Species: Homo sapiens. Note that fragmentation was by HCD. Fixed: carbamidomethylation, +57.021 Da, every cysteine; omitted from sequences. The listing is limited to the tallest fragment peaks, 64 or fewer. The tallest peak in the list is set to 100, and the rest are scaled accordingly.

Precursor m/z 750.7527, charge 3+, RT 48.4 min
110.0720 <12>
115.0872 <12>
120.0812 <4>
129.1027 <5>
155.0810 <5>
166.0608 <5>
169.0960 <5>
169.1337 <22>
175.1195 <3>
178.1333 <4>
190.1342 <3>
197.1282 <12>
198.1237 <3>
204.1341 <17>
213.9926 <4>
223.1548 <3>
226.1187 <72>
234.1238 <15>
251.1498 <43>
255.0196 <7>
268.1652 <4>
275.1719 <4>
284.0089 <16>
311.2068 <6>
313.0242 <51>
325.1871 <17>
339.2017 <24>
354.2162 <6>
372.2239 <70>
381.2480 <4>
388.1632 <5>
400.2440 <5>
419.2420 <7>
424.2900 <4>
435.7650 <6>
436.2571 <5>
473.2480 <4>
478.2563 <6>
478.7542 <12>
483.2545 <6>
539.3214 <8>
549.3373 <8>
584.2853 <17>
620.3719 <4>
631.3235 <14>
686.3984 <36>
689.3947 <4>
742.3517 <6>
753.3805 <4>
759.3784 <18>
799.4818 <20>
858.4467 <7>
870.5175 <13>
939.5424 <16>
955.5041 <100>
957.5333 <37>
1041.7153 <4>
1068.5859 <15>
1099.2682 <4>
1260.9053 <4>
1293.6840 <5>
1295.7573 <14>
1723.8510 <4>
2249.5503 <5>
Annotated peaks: {"imm H": 110.0720, "y1-H2O": 129.1027, "internal-PG": 155.0810, "internal-PA": 169.0960, "internal-PV-CO": 169.1337, "internal-PV": 197.1282, "internal-PQ-CO": 198.1237, "y2": 204.1341, "a2": 223.1548, "internal-PQ": 226.1187, "b2": 251.1498, "internal-PGL": 268.1652, "y3": 275.1719, "internal-PVQ": 325.1871, "internal-PQL": 339.2017, "y4-H2O": 354.2162, "y4": 372.2239, "internal-PGLL": 381.2480, "internal-QMQ": 388.1632, "b8^2": 400.2440, "b4": 419.2420, "b9^2": 435.7650, "internal-PQLP": 436.2571, "y9^2": 478.2563, "y5-NH3": 483.2545, "internal-PGLLAS": 539.3214, "internal-PAPGLL": 549.3373, "internal-PVQMQ": 584.2853, "y6": 631.3235, "b7": 686.3984, "y7-NH3": 742.3517, "y7": 759.3784, "b8": 799.4818, "y8": 858.4467, "b9": 870.5175, "b10-H2O": 939.5424, "y9": 955.5041, "y10": 1068.5859, "y12": 1293.6840, "b13": 1295.7573}
Proposed sequence: LHPAPGLLASPQLPVQMQPAGK
Reliability: 99%
PTMs: none | Error: +0.4 ppm | Matched intensity: 75% | Protein: G protein pathway suppressor 2 (GPS2, Q13227) | Neutral mass: 2249.236 Da | Residues whose order the peaks leave open: L1-H2, P3-A4, P5-L7, P11-Q12, M17-Q18, G21-K22